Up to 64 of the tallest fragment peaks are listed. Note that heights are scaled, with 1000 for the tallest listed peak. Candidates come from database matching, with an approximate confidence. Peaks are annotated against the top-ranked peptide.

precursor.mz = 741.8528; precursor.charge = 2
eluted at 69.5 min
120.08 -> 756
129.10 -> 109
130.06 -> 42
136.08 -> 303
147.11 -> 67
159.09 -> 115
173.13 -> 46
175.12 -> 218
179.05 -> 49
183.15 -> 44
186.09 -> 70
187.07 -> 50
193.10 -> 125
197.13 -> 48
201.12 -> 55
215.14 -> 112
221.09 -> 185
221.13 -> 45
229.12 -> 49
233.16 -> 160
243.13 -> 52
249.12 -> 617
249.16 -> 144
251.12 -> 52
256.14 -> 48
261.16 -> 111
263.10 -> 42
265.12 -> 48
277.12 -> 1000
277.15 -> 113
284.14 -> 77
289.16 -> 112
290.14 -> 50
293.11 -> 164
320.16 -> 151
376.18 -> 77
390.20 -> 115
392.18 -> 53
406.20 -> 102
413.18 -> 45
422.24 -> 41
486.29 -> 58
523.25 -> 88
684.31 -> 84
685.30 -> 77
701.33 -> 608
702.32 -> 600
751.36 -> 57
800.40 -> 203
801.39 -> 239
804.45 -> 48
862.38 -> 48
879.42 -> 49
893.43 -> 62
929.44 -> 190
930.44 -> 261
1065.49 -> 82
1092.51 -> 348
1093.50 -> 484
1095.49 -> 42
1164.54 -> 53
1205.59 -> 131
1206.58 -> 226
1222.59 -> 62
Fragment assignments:
- F immonium, 120.08
- Y immonium, 136.08
- W immonium, 159.09
- y1, 175.12
- int(VP), 197.13
- int(EV-CO), 201.12
- int(EV), 229.12
- a2, 249.12
- int(PW-CO), 256.14
- b2, 277.12
- int(PW), 284.14
- y2, 290.14
- b3, 390.20
- int(EIY), 406.20
- int(PWE), 413.18
- y5-H2O, 684.31
- y5-NH3, 685.30
- y5, 702.32
- y6, 801.39
- y7, 930.44
- y8, 1093.50
- y9, 1206.58
Best candidate: FEIYEVPWEDR [probable, 90%]
Modifications: none
Matched intensity: 56%
Bond coverage: 7 of 10
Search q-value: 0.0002
Protein match: Cystatin-S (CST4, P01036)
Position in protein: 120-130
Precursor neutral mass: 1481.691 Da
Specificity: one end was not made by the enzyme
Order taken from the database: F1-E2, P7-E9

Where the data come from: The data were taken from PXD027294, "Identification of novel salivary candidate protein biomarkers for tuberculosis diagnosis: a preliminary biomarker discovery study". Origin (species): Homo sapiens. Salivary proteins methanol/chloroform precipitated, FASP trypsin digestion, C18 desalting; nanoLC C18 (60 min 6-40% acetonitrile gradient) on Q Exactive Orbitrap, top-10 data-dependent acquisition, positive mode. Sample details: material: saliva. Protein cleavage by trypsin. Instrument: Q Exactive; fragmentation: HCD.